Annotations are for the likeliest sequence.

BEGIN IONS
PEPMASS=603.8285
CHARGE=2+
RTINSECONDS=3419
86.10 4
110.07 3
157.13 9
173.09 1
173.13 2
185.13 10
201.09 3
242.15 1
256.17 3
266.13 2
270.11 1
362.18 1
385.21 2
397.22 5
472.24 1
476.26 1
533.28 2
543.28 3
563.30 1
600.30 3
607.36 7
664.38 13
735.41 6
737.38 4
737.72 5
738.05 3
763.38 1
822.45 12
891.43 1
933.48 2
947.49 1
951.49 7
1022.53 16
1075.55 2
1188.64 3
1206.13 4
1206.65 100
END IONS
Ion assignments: [(397.22, "y3+"), (607.36, "y5+"), (664.38, "y6+"), (735.41, "y7+"), (822.45, "y8+"), (951.49, "y9+"), (1022.53, "y10+"), (185.13, "b2+"), (256.17, "b3+"), (385.21, "b4+"), (472.24, "b5+"), (543.28, "b6+"), (600.30, "b7+"), (947.49, "b10+"), (1075.55, "b11+"), (242.15, "y2-H2O+"), (933.48, "y9-H2O+"), (157.13, "a2+"), (1206.65, "parent+"), (173.09, "int(AE-CO)"), (201.09, "int(AE)"), (266.13, "int(HQ)"), (476.26, "int(PLHQ)"), (86.10, "immonium L/I"), (110.07, "immonium H")]
Best match: ALAESAGPLHQL
Confidence in the match: 99%
Monoisotopic mass: 1205.6404 Da | Precursor error: +1.7 ppm | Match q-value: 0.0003 | From protein: Zinc transporter ZIP1 (SLC39A1, Q9NY26) | Protein's organism: Homo sapiens | Measured neutral mass: 1205.642 Da

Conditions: The sample under study is from Homo sapiens. Sample conditions: run type: fraction series; strain: SK-N-MC expressing HLA-A*02:01; material: cells; health: Ewing sarcoma; treatment: untreated; extract: HLA class I peptides (bb7.2 immunoprecipitation); fraction: 10. Keep in mind that nobody digested this sample with a protease before measuring it. Recorded on Orbitrap Fusion.